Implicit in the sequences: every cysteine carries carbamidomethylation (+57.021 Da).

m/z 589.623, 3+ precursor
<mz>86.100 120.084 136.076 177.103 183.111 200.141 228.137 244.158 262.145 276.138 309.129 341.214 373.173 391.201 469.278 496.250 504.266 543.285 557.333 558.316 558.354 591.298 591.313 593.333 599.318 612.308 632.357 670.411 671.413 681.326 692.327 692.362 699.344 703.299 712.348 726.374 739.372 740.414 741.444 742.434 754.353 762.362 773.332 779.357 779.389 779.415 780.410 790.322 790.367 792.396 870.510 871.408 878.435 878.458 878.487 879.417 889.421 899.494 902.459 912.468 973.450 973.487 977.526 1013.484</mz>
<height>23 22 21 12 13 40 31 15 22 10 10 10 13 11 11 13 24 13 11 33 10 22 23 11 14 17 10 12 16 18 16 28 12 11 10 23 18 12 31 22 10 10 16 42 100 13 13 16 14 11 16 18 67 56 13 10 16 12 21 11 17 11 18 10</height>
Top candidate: NLLSDCSVVSTSLEDK [very strong]
PTMs: only the fixed ones; Molecular formula: C72H123N19O30S; Bond coverage: 10 of 15; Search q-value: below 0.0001; Protein: Kinesin-like protein KIF20A (KIF20A, O95235)
Peak annotations:
mz,ion
86.100,immonium L/I
200.141,a2
228.137,b2
262.145,y2
341.214,b3
373.173,y3-H2O
504.266,y4
543.285,b5
591.298,y5
692.362,y6
762.362,y7-NH3
773.332,b7-NH3
779.389,y7
871.408,b8-H2O
878.458,y8
889.421,b8
977.526,y9

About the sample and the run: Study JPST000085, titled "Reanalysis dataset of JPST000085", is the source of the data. The material is from Homo sapiens. Recorded for this sample: strain: 585A1 induced pluripotent stem cell line; material: cells. enzyme=trypsin. Acquisition instrument: TripleTOF 5600.